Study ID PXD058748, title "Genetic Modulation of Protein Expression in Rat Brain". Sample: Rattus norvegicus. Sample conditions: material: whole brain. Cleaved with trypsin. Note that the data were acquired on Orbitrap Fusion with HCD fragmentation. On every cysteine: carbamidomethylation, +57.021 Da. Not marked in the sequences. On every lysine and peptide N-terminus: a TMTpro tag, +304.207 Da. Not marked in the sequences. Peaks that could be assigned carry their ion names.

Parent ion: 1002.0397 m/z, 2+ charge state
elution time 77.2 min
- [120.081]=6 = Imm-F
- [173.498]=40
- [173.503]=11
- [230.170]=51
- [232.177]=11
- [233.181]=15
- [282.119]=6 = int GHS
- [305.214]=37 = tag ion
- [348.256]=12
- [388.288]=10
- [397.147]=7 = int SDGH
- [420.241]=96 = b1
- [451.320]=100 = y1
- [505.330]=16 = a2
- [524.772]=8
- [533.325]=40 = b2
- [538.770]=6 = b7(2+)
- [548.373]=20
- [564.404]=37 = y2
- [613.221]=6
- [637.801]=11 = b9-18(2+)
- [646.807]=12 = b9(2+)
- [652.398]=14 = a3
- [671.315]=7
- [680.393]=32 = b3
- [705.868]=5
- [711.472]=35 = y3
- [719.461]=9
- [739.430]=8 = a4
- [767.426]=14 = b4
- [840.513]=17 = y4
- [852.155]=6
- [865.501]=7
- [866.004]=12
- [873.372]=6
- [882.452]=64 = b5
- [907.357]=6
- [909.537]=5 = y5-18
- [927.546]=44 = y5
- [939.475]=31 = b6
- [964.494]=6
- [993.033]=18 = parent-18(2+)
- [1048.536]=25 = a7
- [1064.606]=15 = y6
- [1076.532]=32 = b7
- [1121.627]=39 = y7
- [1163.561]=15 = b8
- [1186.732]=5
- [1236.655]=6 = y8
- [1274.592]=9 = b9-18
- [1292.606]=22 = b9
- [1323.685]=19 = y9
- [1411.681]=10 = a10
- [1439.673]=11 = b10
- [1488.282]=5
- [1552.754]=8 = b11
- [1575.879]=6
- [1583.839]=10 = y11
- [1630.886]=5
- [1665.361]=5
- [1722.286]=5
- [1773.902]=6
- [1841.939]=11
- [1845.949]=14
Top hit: DLFSDGHSEFLK, very high, 99%
PTMs: only the fixed ones; Monoisotopic mass: 2002.0657 Da; Precursor error: -0.4 ppm; Bonds covered: 11 of 11; Protein match: Protein disulfide-isomerase A3 (Pdia3, P11598); Taxon: Rattus norvegicus; Neutral mass: 2002.065 Da; Order not fixed by the main ion series: none